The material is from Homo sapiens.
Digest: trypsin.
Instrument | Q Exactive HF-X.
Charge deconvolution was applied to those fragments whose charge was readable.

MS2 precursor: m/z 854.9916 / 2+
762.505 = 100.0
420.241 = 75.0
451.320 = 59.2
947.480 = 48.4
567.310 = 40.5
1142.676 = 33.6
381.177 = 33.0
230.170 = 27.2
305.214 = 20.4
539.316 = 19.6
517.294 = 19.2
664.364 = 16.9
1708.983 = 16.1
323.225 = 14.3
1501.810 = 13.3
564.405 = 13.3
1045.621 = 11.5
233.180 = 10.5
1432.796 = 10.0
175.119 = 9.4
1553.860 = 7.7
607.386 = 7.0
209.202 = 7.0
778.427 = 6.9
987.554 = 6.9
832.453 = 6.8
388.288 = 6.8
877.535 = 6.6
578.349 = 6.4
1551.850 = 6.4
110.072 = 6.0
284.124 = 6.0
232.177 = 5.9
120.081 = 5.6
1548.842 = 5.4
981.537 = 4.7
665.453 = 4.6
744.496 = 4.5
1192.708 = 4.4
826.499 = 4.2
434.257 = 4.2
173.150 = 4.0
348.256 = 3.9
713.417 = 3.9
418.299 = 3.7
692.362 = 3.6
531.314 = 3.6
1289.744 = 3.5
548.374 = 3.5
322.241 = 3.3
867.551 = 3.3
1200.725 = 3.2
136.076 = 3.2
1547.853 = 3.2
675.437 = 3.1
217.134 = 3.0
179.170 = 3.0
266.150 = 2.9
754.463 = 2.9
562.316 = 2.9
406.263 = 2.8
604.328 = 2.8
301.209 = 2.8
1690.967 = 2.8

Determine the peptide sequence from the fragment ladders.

Neutral precursor mass: 1707.969 Da, from m/z 854.9916 at charge 2+.

y-ion series, C-terminus onward, starting at 19.018 (water plus a proton):
y1 451.320: +432.302 = K(+304.21)
y2 564.405: +113.085 = L/I
y3 665.453: +101.048 = T
y4 762.505: +97.052 = P
y5 877.535: +115.030 = D
y7 1045.621: +168.086 = possibly A + P (order not shown)
y8 1142.676: +97.055 = P
y9 1289.744: +147.068 = F
Taking the last y ion from MH+ leaves 419.23 = D with the terminal +304.21

b-ion ladder, read starting at the N-terminus, from a single proton (1.007):
b1 420.241: +419.234 = D with the terminal +304.21
b2 567.310: +147.069 = F
b3 664.364: +97.054 = P
b5 832.453: +168.089 = possibly A + P (order not shown)
b6 947.480: +115.027 = D

Sequence with mass gaps: (tmtpro)-DFP[gap 168.089]DPTLK(tmtpro). L stands for leucine or isoleucine, which have the same mass.

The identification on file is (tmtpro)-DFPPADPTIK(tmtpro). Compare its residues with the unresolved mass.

PA weighs 168.090, for the gap of 168.089.
Its calculated mass is 1707.969 Da, and the precursor gives 1707.969.

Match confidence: high
Labelled peaks:
451.32: y1
564.41: y2
665.45: y3
762.51: y4
877.54: y5
1045.62: y7
1142.68: y8
1289.74: y9
420.24: b1
567.31: b2
664.36: b3
832.45: b5
947.48: b6
744.50: y4-H2O
539.32: a2
1708.98: parent
266.15: internal PPA
284.12: internal PAD
381.18: internal PPAD
120.08: F immonium
305.21: cleaved tag